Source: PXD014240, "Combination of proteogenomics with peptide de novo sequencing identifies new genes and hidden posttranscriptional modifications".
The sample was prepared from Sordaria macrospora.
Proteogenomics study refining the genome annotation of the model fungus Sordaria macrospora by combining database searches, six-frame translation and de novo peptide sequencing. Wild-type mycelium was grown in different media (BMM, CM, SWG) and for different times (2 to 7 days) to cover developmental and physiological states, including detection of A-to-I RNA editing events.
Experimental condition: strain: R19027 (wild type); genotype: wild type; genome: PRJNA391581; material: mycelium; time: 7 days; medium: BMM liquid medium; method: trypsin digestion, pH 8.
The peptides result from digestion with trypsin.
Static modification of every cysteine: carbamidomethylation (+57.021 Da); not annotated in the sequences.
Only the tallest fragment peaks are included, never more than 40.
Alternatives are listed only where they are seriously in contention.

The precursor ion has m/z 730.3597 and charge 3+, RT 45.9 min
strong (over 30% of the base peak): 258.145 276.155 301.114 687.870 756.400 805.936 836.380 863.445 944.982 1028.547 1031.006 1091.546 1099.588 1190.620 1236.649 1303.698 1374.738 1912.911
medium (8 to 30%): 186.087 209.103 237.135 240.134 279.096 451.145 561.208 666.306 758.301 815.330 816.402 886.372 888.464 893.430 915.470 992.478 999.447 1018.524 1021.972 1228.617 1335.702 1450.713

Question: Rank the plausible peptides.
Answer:
1. GAGDYDVHALVVRPSNFDEK - 99%

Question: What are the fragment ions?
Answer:
b3	186.09
internal HA	209.10
internal VH	237.14
y2-H2O	258.15
y2	276.16
internal DY	279.10
b4	301.11
internal GDYD	451.15
y12++	687.87
y13++	756.40
y14++	805.94
b8	815.33
y7	836.38
y15++	863.45
b9	886.37
y16++	944.98
y8	992.48
b10	999.45
b19++	1021.97
y18++	1031.01
y9	1091.55
y10	1190.62
y11	1303.70
y12	1374.74

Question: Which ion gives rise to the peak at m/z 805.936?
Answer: m/z 805.936, ion y14++, the last 14 residues (VHALVVRPSNFDEK), charge 2+.

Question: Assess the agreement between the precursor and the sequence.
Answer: We calculate m/z 730.3589, so the error is +1.1 ppm.